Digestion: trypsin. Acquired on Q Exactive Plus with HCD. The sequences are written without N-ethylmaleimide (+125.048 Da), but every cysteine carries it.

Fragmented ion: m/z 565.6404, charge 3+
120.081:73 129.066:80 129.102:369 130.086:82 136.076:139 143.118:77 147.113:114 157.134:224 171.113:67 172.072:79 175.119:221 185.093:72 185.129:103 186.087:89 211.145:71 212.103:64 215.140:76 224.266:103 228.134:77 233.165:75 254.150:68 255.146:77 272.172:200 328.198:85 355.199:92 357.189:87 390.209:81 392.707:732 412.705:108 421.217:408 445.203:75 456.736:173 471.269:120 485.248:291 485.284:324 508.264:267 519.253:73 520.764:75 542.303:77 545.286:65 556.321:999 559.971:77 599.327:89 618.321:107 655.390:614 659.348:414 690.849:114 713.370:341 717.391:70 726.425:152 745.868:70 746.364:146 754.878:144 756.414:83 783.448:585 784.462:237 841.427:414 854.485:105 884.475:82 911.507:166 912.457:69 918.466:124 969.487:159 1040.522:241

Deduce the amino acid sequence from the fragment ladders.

Neutral precursor mass: 1693.899 Da, from m/z 565.6404 at charge 3+.

The y ions, taken from the C-terminus, build up from water plus a proton (19.018):
y1 175.119: +156.101 = R
y2 272.172: +97.053 = P
y4 485.284: +213.112 = a gap, perhaps G + R, or N + V
y5 556.321: +71.037 = A
y6 655.390: +99.069 = V
y7 726.425: +71.035 = A
y8 783.448: +57.023 = G
y9 854.485: +71.037 = A
y10 911.507: +57.022 = G
How far from the last y ion to MH+? 783.40 = an unread stretch

b-ion ladder, read starting at the N-terminus, from a single proton (1.007):
b? 471.269: +470.262 = an unread stretch
b? 542.303: +71.034 = A
b? 599.327: +57.024 = G
b? 713.370: +114.043 = N
b? 841.427: +128.057 = a gap, perhaps Q, or A + G
b? 912.457: +71.030 = A
b? 969.487: +57.030 = G
b? 1040.522: +71.035 = A

Across the two ladders, b 713.370 to the complement of y 911.507: 71.04 = A

Putting the steps together: <470.262>AGNAGAGAVA<213.112>PR. This is not a full sequence.

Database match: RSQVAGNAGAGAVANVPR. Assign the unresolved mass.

RSQV weighs 470.260, for the gap of 470.262.
NV weighs 213.111, for the gap of 213.112.
Calculated mass 1693.897 Da; observed 1693.899 Da.

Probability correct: 99%
Fragment assignments:
m/z 129.066: int AG
m/z 143.118: int VA-CO
m/z 171.113: int VA
m/z 172.072: int GN
m/z 175.119: y1
m/z 186.087: int NA
m/z 228.134: int QV
m/z 255.146: y2-NH3
m/z 272.172: y2
m/z 328.198: y6²⁺
m/z 357.189: b7²⁺
m/z 392.707: b8²⁺
m/z 412.705: b9-NH3²⁺
m/z 421.217: b9²⁺
m/z 456.736: b10²⁺
m/z 471.269: b4
m/z 485.248: b11²⁺
m/z 485.284: y4
m/z 520.764: b12²⁺
m/z 542.303: b5
m/z 556.321: y5
m/z 559.971: p-NH3³⁺
m/z 599.327: b6
m/z 655.390: y6
m/z 713.370: b7
m/z 726.425: y7
m/z 783.448: y8
m/z 841.427: b9
m/z 854.485: y9
m/z 884.475: a10
m/z 911.507: y10
m/z 912.457: b10
m/z 969.487: b11
m/z 1040.522: b12